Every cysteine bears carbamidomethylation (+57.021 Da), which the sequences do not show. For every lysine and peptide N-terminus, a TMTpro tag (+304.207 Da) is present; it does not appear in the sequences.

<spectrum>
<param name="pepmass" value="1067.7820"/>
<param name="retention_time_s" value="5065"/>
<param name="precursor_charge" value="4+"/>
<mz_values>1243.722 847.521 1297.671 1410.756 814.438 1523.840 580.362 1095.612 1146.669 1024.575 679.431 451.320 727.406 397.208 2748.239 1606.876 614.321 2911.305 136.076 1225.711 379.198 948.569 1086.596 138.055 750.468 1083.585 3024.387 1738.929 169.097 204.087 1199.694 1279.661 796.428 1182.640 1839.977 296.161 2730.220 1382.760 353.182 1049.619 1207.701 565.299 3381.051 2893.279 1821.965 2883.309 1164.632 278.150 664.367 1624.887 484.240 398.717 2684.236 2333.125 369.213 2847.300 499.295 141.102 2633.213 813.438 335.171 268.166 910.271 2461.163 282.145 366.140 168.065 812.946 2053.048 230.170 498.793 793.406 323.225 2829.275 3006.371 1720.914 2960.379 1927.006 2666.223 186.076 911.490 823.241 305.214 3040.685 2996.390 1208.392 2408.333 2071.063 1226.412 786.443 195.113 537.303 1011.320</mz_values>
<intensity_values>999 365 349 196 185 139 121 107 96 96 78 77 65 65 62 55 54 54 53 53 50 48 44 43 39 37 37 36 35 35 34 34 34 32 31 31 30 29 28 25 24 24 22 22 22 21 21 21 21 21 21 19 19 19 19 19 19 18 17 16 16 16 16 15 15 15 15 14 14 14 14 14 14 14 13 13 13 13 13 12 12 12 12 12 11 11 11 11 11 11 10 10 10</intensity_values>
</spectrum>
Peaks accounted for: 1243.722 (y9) | 847.521 (y5) | 1297.671 (b10) | 1410.756 (b11) | 814.438 (b5) | 1523.840 (b12) | 580.362 (y2) | 1095.612 (b8) | 1146.669 (y8) | 1024.575 (b7) | 679.431 (y3) | 451.320 (y1) | 727.406 (b4) | 397.208 (PPTT internal) | 1606.876 (b13-18) | 614.321 (b3) | 136.076 (imm(Y)) | 1225.711 (y9-18) | 948.569 (y6) | 750.468 (y4) | 1738.929 (b14) | 169.097 (PA internal) | 1279.661 (b10-18) | 796.428 (b5-18) | 1182.640 (b9) | 1839.977 (b15) | 296.161 (PPT internal) | 1382.760 (a11) | 1049.619 (y7) | 565.299 (PPTTPA internal) | 1821.965 (b15-18) | 1164.632 (b9-18) | 278.150 (PPT-18 internal) | 1624.887 (b13) | 484.240 (PLASD internal) | 398.717 (b5-18^2) | 2333.125 (b20) | 369.213 (SPLA internal) | 499.295 (b2) | 141.102 (PA-28 internal) | 268.166 (PAV internal) | 812.946 (b13^2) | 2053.048 (b18-18) | 1720.914 (b14-18) | 1927.006 (b16) | 911.490 (b6) | 305.214 (whole tag) | 2071.063 (b18) | 786.443 (a5) | 195.113 (PP internal)
Proposed sequence: GHDLSPLASDILTNTSGSM[Oxidation]DEGDDYLPPTTPAVEK, 99%
Mods: oxidation on M19; Molecular formula: C171[13C]14H293N41[15N]4O67S; Theoretical neutral mass: 4267.0975 Da; Precursor error: +0.3 ppm; Intensity explained: 81%; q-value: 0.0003; Protein match: Microtubule-associated protein 2 (Map2, P15146); Measured neutral mass: 4267.099 Da; Order not shown by the fragments: G1-H2, G17-S18, M19-D20, E21-L26

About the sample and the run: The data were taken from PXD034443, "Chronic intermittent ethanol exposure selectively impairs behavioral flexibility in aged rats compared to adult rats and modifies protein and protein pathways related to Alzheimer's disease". Taxon: Rattus norvegicus. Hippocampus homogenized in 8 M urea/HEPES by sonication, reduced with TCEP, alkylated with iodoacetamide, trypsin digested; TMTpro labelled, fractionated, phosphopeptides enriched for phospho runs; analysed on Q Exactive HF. The protease here was trypsin. MS/MS acquired on Q Exactive HF.